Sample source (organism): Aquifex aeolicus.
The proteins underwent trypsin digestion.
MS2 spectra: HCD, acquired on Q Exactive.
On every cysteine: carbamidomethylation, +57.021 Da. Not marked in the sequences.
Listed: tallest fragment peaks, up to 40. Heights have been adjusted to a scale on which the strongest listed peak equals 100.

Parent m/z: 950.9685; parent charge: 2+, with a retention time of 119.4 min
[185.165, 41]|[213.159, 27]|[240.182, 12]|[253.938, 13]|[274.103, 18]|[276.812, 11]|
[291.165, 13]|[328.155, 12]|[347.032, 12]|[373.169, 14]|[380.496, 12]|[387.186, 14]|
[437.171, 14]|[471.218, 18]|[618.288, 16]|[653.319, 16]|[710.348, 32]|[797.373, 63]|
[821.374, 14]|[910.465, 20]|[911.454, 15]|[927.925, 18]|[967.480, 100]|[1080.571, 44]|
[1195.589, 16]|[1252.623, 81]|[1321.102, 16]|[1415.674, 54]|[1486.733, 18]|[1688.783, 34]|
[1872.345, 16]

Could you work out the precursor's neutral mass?
With 1.00728 as the proton mass, (m/z − 1.00728) × 2 = 1899.922 Da.

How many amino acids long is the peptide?
It contains 20 residues.

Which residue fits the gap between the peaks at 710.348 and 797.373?
Observed 87.025, residue mass 87.032, matched to serine (S).

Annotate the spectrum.
185.17 is a2+ | 213.16 is b2+ | 274.10 is SDA internal | 291.17 is y3+ | 373.17 is VSDA internal | 618.29 is y14-NH3++ | 653.32 is y7+ | 710.35 is y8+ | 797.37 is y9+ | 821.37 is b8+ | 910.47 is y10+ | 967.48 is y11+ | 1080.57 is y12+ | 1195.59 is y13+ | 1252.62 is y14+ | 1415.67 is y15+ | 1486.73 is y16+ | 1688.78 is y18+

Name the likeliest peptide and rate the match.
IVSDAYGDIGLSGGSAFSGK (99%)

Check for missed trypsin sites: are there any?
None present.